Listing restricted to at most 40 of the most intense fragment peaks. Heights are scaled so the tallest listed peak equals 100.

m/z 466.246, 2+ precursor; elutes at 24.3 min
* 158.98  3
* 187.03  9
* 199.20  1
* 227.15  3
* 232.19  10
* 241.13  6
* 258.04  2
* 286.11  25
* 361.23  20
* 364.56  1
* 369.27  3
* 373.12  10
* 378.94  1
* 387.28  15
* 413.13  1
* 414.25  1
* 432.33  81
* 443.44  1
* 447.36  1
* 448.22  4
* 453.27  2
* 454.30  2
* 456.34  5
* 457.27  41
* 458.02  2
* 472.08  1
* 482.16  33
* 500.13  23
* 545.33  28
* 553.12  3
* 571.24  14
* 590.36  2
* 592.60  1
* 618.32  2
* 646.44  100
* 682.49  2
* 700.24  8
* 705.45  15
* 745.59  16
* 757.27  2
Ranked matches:
1. DAVTIAEGR	0.99
Formula: C38H66N12O15
Calculated monoisotopic mass: 930.4771 Da
Share of listed intensity explained: 88%
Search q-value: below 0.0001
Precursor neutral mass: 930.477 Da
Annotation: y2 at 232.19; y3 at 361.23; y4 at 432.33; y5 at 545.33; y6 at 646.44; y7 at 745.59; y7++ at 373.12; b2 at 187.03; b3 at 286.11; b4 at 387.28; b5 at 500.13; b6 at 571.24; b7 at 700.24; b4-H2O at 369.27; b5-H2O at 482.16; b7-H2O at 682.49; a2 at 158.98; prec-H2O++ at 457.27

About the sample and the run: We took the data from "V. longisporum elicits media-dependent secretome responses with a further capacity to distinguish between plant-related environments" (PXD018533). The biological material was derived from Verticillium longisporum. Enzyme used for proteolysis: trypsin. Fragmentation was carried out by CID, with LTQ Orbitrap Velos as the instrument. Fragment m/z values are accurate only to about 0.5.